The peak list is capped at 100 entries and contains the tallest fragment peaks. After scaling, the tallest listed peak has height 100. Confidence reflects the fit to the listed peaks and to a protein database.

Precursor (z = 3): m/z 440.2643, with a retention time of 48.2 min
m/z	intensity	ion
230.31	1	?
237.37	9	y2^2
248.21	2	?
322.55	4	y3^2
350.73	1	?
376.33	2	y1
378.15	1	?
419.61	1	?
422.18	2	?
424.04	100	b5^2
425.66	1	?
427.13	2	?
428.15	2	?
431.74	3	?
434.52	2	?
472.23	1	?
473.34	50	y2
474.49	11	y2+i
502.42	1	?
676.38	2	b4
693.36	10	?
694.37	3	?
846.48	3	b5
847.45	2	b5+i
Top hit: (tmt)-DSPFK(ac)PK(tmt)
Chance of being right: 0.80
Measured neutral mass: 1317.771 Da

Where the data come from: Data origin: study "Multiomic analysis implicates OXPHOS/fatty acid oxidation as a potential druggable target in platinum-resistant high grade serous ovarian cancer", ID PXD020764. The sample originates from Homo sapiens. Sample conditions: material: cells; health: high grade serous ovarian cancer; extract: acetyl-lysine peptide enrichment (acetylome); multiplexed conditions: cell line pairs (platinum-sensitive and resistant), carboplatin 8 h, 24 h or vehicle, plus bridge channel. The protein sample was treated with trypsin for digestion. Which instrument and fragmentation? Orbitrap Fusion and CID. Fragment m/z values are accurate only to about 0.5.